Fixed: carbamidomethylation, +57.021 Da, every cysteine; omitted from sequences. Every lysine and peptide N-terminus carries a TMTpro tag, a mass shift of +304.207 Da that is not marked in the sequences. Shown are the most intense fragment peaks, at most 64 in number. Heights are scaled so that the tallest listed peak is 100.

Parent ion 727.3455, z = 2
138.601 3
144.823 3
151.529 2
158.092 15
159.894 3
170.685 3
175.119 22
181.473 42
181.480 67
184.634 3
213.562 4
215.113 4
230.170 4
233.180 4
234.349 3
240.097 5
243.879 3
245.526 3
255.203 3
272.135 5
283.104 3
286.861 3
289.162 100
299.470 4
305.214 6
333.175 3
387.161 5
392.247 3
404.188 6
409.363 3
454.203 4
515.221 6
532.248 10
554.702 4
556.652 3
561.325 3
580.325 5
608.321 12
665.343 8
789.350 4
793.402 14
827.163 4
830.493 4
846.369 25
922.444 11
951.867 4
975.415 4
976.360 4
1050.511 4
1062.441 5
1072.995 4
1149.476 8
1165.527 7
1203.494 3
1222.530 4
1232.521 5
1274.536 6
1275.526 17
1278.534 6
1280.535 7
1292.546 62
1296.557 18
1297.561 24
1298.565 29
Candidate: SSEGQEQDGGR
Probability: 0.99
Modifications: only the fixed ones; Theoretical neutral mass: 1452.6766 Da; Bond coverage: 9 of 10; Observed mass: 1452.676 Da; Residues the ladder does not order: none
Ion assignments:
158.092  y1-NH3
175.119  y1
215.113  y2-NH3
272.135  y3-NH3
289.162  y3
305.214  whole tag
387.161  y4-NH3
392.247  b1
404.188  y4
515.221  y5-NH3
532.248  y5
580.325  a3
608.321  b3
665.343  b4
789.350  y7
793.402  b5
846.369  y8
922.444  b6
975.415  y9
1050.511  b7
1062.441  y10
1165.527  b8

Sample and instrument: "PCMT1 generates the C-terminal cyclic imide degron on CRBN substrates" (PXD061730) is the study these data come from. The study's record names Homo sapiens and Mus musculus. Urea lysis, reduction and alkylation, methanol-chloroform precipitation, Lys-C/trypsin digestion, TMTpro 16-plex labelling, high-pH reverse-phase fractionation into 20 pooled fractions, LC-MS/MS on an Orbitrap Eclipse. Sample details: run type: fraction series; material: hippocampus; tmt channels: wild type and Crbn knockout mice (4 each); fraction: 4. Peptides were generated by digestion with trypsin. Acquisition details: instrument Orbitrap Eclipse, fragmentation HCD.